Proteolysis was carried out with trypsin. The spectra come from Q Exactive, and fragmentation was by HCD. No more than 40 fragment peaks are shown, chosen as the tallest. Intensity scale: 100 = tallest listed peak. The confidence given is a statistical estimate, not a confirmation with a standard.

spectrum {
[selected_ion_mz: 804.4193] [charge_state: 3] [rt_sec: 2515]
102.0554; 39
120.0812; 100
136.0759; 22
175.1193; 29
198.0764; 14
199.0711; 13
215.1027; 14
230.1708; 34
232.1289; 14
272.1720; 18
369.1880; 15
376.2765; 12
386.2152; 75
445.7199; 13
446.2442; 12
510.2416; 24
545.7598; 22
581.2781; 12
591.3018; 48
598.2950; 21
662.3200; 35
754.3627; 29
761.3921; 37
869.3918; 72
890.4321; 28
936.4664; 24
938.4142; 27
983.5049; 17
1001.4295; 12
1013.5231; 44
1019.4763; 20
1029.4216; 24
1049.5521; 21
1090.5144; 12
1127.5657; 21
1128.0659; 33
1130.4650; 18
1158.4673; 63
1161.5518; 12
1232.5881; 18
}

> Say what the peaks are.
| m/z | ion |
|---|---|
| 175.1193 | y1 +R |
| 272.1720 | y2 +P |
| 386.2152 | y3 +N |
| 598.2950 | y5 +PD |
| 983.5049 | y18²⁺ |
| 446.2442 | b2 +[TMT6plex]-SE |
| 662.3200 | b4 +SE |
| 761.3921 | b5 +V |
| 890.4321 | b6 +E |
| 1019.4763 | b7 +E |
| 1090.5144 | b8 +A |
| 1161.5518 | b9 +A |
| 1232.5881 | b10 +A |
| 1013.5231 | b17²⁺ |
| 369.1880 | y3-NH3 |
| 936.4664 | y8-NH3 |
| 1049.5521 | y9-NH3 |
| 102.0554 | E immonium |
| 230.1708 | whole tag |

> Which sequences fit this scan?
[TMT6plex]-SESEVEEAAAIIAQRPDNPR, 0.99
Probable second peptide in the scan: [TMT6plex]-MTEYDC[Carbamidomethyl]EFANV (2+, m/z 804.35): y2 232.1289, b3 591.3018, b4 754.3627, b5 869.3918, b6 1029.4216, b7 1158.4673